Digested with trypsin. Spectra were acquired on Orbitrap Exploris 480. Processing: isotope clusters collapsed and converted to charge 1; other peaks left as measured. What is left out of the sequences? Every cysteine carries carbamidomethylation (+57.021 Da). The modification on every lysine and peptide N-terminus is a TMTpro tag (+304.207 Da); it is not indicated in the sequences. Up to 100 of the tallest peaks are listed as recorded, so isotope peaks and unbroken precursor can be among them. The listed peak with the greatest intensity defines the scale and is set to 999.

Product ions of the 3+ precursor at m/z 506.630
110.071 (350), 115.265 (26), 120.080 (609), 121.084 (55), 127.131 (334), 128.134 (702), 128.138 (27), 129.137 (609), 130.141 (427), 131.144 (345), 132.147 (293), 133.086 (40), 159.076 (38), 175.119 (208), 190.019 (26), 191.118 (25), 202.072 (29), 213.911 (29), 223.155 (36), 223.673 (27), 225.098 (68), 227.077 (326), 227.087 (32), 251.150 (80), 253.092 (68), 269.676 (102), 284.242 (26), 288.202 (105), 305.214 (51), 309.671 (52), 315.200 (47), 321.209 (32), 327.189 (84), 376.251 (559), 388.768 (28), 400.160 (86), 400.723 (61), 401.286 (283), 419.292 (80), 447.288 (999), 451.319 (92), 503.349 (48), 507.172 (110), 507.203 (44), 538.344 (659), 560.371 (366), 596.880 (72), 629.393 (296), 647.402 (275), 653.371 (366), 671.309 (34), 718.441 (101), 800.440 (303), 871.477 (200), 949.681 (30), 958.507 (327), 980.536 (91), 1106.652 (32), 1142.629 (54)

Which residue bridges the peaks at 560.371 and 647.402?
Observed 87.031, residue mass 87.032, matched to serine (S).

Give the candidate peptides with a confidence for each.
AALSAFDHLIR
ID confidence: secure

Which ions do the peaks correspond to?
110.071 is immonium H, 120.080 is immonium F, 121.084 is immonium F 13C, 127.131 is reporter, 128.134 is reporter, 128.138 is reporter, 129.137 is reporter, 130.141 is reporter, 131.144 is reporter, 132.147 is reporter, 159.076 is SA internal, 175.119 is y1, 223.155 is HL-CO internal, 225.098 is DH-CO internal, 251.150 is HL internal, 253.092 is DH internal, 269.676 is y4 2+, 288.202 is y2, 305.214 is tag ion, 327.189 is y5 2+, 376.251 is b1, 400.160 is FDH internal, 400.723 is y6 2+, 401.286 is y3, 419.292 is a2, 447.288 is b2, 538.344 is y4, 560.371 is b3, 629.393 is b4-H2O, 647.402 is b4, 653.371 is y5, 718.441 is b5, 800.440 is y6, 871.477 is y7, 958.507 is y8, 980.536 is b7, 1142.629 is y10

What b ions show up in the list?
b1, b2, b3, b4, b5 and b7.

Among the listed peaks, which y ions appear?
y1, y2, y3, y4, y5, y6, y7, y8 and y10.